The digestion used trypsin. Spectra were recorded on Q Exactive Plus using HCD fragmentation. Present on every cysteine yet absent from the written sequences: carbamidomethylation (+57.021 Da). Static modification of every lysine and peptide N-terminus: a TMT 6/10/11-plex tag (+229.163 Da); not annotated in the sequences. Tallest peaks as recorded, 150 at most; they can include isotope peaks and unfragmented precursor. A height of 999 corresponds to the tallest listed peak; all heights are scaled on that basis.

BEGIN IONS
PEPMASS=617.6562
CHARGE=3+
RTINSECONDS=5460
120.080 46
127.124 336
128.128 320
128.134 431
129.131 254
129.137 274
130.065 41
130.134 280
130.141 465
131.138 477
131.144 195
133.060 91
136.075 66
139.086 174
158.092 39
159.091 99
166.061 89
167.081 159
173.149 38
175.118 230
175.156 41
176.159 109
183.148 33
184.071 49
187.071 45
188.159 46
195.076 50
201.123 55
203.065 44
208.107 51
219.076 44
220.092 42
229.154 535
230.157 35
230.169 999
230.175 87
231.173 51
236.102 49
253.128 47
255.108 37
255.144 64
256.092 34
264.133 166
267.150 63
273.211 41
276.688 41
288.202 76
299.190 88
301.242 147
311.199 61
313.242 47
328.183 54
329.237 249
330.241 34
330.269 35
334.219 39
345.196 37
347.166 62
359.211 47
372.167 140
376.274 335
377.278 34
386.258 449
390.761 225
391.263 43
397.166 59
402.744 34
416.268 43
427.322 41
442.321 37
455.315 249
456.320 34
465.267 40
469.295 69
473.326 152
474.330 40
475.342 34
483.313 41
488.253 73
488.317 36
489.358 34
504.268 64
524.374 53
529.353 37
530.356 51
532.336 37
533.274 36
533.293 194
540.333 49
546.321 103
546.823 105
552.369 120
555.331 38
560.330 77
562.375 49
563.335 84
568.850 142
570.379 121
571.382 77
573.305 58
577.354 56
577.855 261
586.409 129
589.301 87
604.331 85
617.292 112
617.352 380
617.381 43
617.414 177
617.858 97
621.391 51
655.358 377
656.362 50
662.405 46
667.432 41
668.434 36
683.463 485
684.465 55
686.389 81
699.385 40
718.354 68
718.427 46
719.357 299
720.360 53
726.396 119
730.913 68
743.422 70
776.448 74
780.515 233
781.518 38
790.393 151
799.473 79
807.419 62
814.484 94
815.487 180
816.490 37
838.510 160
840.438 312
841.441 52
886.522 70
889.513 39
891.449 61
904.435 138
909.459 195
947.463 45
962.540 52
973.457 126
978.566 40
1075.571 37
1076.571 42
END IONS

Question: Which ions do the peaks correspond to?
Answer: y2 +PL at 229.154, y3 +K at 586.409, y4 +P at 683.463, y5 +P at 780.515, y5++ at 390.761, b1 +V at 329.237, b2 +G at 386.258, b3 +M[Oxidation] at 533.293, b4 +A at 604.331, b5 +D at 719.357, b6 +A at 790.393, b7 +N at 904.435, b3-CH4SO at 469.295, b4-CH4SO at 540.333, b5-CH4SO at 655.358, b6-CH4SO at 726.396, b7-CH4SO at 840.438, b8-H3PO4 at 973.457, a1 at 301.242, PPK internal at 552.369, intact tag at 230.169, reporter ion at 127.124, reporter ion at 128.128, reporter ion at 128.134, reporter ion at 129.131, reporter ion at 129.137, reporter ion at 130.134, reporter ion at 130.141, reporter ion at 131.138, reporter ion at 131.144, y2 isotope at 230.157, intact tag isotope at 231.173, b1 isotope at 330.241, y5++ isotope at 391.263, b5-CH4SO isotope at 656.362, y4 isotope at 684.465, b5 isotope at 720.360, y5 isotope at 781.518, b7-CH4SO isotope at 841.441

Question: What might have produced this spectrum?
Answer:
- VGM[Oxidation]ADANS[Phospho]PPKPL, probability 99%

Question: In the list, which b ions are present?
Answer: b1, b2, b3, b4, b5, b6 and b7.

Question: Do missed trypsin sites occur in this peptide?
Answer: No missed cleavages.

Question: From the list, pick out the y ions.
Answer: y2, y3, y4 and y5.